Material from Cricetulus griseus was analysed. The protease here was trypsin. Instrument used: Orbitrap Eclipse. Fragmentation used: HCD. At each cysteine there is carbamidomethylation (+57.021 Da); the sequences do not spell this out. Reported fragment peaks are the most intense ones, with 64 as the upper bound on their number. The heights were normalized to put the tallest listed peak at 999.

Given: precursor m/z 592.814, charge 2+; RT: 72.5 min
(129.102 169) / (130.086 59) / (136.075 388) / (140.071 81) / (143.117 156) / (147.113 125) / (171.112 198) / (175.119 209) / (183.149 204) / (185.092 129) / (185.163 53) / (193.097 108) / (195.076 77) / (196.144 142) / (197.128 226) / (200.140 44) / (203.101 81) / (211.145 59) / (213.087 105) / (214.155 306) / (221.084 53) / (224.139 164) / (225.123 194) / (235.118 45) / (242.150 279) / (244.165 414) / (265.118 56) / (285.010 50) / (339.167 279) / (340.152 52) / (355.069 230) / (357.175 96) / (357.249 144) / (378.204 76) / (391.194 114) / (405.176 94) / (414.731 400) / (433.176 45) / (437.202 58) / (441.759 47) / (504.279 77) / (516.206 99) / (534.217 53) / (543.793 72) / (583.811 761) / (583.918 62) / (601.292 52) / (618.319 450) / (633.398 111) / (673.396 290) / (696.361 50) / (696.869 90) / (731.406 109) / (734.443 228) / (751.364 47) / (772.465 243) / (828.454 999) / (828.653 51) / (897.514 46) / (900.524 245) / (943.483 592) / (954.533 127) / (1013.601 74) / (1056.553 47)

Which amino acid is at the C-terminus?
Arginine [R].

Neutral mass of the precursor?
Result 1183.613 Da; calc: (m/z − 1.00728) × 2.

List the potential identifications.
QLDPINLTDR (firm)

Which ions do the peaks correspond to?
- y_1, 175.119
- y_3, 391.194
- y_4, 504.279
- y_5, 618.319
- y_6, 731.406
- y_7, 828.454
- y_7++, 414.731
- y_8, 943.483
- y_9, 1056.553
- b_2, 242.150
- b_3, 357.175
- y_5-NH3, 601.292
- b_2-H2O, 224.139
- b_2-NH3, 225.123
- b_3-H2O, 339.167
- b_3-NH3, 340.152
- b_4-NH3, 437.202
- a_2, 214.155
- precursor-H2O++, 583.811
- internal PI-CO, 183.149
- internal DP-CO, 185.092
- internal PI, 211.145
- internal DP, 213.087
Another precursor seems to contribute: ETGYTYILPK (2+), giving y_1 147.113, y_2 244.165, y_3 357.249, y_5 633.398, y_6 734.443, y_8 954.533